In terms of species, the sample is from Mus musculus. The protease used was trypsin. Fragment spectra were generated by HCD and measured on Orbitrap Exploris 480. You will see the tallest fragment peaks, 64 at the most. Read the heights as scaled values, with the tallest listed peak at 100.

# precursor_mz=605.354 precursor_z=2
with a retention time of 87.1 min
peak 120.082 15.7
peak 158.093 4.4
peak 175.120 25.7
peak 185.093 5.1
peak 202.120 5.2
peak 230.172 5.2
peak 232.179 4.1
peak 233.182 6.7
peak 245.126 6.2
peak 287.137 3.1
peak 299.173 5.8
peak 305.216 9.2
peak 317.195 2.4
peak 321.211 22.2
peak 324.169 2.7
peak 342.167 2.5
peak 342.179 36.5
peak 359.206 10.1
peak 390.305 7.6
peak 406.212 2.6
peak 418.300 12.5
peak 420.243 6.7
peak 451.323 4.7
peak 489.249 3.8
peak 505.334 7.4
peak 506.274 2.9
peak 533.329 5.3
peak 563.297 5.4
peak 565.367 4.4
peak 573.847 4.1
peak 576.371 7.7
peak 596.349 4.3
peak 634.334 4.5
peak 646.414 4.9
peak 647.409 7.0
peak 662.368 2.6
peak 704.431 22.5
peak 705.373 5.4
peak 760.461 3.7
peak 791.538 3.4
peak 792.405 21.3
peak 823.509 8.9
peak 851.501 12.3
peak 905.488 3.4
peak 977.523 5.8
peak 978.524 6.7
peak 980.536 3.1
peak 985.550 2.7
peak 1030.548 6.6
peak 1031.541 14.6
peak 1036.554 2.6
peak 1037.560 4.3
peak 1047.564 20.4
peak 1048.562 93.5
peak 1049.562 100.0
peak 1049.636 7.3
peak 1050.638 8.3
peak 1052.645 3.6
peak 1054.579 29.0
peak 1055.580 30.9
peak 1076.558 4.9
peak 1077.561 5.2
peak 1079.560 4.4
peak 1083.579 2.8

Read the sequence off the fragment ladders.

From precursor m/z 605.354 and charge 2+, the neutral mass comes to 1208.693 Da.

From the C-terminus, the y series, with water plus one proton (19.018) as its origin:
y1 175.120: +156.102 = R
y3 359.206: +184.086 = a gap (could be P + S, in either order)
y4 506.274: +147.068 = F
y5 563.297: +57.023 = G
y6 634.334: +71.037 = A
y7 705.373: +71.039 = A
y8 792.405: +87.032 = S
MH+ - last y ion: 417.30 = L/I with the terminal +304.21

For the b series, read from the N-terminus and start from a proton (1.007):
b1 418.300: +417.293 = L/I with the terminal +304.21
b2 505.334: +87.034 = S
b3 576.371: +71.037 = A
b4 647.409: +71.038 = A
b5 704.431: +57.022 = G
b6 851.501: +147.070 = F
From the last b ion up to MH+ less water: 340.19 = residues not identified by this step

These steps get as far as [TMTpro]-LSAAGF[gap 184.086]R, leaving the gaps open. L = Leu or Ile.

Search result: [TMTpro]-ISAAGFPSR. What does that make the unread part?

PS accounts for the 184.086 gap (calc. 184.085).
The peptide's calculated mass is 1208.684 Da.

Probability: 0.99
Interpreted peaks:
342.179 y3-NH3
175.120 y1
704.431 b5
792.405 y8
120.082 F immonium
418.300 b1
851.501 b6
359.206 y3
305.216 cleaved tag
823.509 a6
576.371 b3
390.305 a1
505.334 b2
647.409 b4
245.126 y2-NH3
563.297 y5
705.373 y7
634.334 y6
158.093 y1-NH3
596.349 prec-H2O++
489.249 y4-NH3
287.137 SAAG internal
506.274 y4